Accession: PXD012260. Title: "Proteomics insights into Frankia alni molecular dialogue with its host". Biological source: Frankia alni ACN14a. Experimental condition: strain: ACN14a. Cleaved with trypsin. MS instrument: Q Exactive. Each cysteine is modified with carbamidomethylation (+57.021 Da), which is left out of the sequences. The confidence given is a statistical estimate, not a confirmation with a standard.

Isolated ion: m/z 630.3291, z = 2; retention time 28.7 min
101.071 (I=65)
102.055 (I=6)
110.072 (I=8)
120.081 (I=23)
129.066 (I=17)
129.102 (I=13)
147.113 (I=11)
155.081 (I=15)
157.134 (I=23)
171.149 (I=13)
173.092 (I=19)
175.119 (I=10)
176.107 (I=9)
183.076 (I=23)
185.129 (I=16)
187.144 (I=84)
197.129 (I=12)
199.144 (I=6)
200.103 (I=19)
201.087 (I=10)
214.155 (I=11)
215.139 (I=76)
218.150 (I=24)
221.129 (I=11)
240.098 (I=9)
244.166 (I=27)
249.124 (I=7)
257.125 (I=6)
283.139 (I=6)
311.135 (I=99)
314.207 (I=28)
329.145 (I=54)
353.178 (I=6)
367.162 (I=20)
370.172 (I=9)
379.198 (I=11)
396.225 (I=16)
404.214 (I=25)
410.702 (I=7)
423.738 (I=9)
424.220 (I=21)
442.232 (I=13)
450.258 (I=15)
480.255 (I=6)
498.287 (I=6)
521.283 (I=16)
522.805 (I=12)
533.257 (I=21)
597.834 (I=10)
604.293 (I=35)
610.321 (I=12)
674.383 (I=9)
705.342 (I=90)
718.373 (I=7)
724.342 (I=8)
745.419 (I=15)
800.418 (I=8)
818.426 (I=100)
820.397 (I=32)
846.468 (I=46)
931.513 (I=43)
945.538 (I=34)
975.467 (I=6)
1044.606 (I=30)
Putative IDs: {"EAQILTAEGEAK": "99%"}
Precursor error: +2.5 ppm
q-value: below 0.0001
Organism: Frankia alni
Order taken from the database: E1-A2, G9-E10
Peak identities:
* 101.07 = imm. Q
* 102.06 = a1
* 129.10 = y1-H2O
* 147.11 = y1
* 173.09 = a2
* 183.08 = b2-H2O
* 187.14 = internal-LT-CO
* 197.13 = internal-LT-H2O
* 200.10 = internal-AQ
* 201.09 = b2
* 215.14 = internal-LT
* 218.15 = y2
* 311.14 = b3-H2O
* 329.15 = b3
* 353.18 = y7²⁺
* 404.21 = y4
* 424.22 = b4-H2O
* 442.23 = b4
* 521.28 = y10-H2O²⁺
* 533.26 = y5
* 604.29 = y6
* 705.34 = y7
* 800.42 = y8-H2O
* 818.43 = y8
* 931.51 = y9